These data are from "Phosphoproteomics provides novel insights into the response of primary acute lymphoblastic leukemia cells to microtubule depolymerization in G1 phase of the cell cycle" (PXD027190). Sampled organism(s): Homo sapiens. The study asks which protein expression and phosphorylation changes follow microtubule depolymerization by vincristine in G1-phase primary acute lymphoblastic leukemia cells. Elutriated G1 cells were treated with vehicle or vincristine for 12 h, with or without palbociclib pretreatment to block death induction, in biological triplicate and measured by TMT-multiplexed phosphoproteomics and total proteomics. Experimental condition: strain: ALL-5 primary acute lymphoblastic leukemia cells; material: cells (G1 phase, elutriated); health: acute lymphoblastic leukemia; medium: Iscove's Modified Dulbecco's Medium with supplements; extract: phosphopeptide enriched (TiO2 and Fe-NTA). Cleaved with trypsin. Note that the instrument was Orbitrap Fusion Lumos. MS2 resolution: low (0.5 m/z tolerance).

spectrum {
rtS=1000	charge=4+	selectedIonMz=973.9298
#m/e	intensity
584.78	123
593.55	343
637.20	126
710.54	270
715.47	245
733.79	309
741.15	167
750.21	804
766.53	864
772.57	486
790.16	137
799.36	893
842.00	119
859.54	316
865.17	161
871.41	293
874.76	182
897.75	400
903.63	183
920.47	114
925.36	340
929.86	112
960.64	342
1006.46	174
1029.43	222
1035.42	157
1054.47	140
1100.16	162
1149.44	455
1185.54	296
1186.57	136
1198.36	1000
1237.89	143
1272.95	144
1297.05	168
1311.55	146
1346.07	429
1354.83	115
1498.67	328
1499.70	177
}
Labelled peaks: 715.47 -> y6, 772.57 -> y7 +G, 859.54 -> y8 +S, 960.64 -> y9 +T, 1185.54 -> y11 +PQ, 593.55 -> y11 2+, 1272.95 -> y12 +S, 637.20 -> y12 2+, 1498.67 -> y14 +PE, 750.21 -> y14 2+, 710.54 -> b9 2+, 1311.55 -> b20 2+, 874.76 -> b20 3+, 1354.83 -> b21 2+ +S, 733.79 -> b17-H3PO4 3+, 1149.44 -> b18-H3PO4 2+, 842.00 -> b20-H3PO4 3+, 799.36 -> b18 3+ or y15 2+, 1035.42 -> b16-H3PO4 2+ or b25-H2O 3+, 1237.89 -> y23 2+ or b19-H2O 2+, 1186.57 -> y11 isotope, 1499.70 -> y14 isotope
Candidates, best first: {"[+229.1629]-ARRS[+79.9663]S[+79.9663]EEVDGQHPAQEEVPESPQTSGPEAENR": 0.80}
Neutral mass: 3891.690 Da